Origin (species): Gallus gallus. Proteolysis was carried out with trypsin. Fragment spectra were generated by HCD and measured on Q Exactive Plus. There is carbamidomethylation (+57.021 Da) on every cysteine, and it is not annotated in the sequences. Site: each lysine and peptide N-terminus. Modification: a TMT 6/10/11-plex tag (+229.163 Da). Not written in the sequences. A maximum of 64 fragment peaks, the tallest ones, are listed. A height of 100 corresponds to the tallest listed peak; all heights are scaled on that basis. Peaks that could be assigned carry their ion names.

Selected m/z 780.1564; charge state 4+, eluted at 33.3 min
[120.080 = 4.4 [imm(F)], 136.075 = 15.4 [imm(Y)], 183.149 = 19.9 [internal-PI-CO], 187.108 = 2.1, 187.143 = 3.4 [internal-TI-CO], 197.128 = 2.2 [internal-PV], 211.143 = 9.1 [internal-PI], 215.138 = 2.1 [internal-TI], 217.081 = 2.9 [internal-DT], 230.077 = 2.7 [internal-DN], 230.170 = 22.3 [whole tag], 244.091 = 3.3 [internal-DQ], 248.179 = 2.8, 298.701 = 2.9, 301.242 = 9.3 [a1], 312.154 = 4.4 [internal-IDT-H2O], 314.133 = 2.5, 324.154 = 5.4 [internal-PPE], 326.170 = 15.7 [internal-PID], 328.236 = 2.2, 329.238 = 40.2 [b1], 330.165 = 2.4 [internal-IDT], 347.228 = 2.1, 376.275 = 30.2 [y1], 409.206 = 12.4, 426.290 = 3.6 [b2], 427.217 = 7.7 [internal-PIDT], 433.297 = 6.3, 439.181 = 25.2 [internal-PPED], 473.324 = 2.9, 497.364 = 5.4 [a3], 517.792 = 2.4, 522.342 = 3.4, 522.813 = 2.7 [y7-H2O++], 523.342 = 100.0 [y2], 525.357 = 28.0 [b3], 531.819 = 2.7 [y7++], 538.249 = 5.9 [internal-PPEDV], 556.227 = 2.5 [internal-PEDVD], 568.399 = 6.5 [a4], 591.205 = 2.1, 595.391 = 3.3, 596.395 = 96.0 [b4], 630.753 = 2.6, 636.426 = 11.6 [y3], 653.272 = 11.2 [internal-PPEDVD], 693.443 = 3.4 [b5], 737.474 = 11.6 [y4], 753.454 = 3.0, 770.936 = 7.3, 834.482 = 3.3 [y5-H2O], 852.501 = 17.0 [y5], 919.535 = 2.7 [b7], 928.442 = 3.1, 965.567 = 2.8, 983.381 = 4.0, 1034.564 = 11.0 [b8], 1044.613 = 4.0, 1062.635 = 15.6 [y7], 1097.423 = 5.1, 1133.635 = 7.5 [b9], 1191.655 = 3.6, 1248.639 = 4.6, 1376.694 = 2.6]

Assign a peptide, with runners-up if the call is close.
VPVAPPEDVDQSDNYAEPIDTIFK
Est. probability: 0.99

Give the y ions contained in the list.
y1, y2, y3, y4, y5 and y7.

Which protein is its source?
Rho GTPase-activating protein 5 (ARHGAP5, A0A8V0XQ98), residues 1078 to 1101.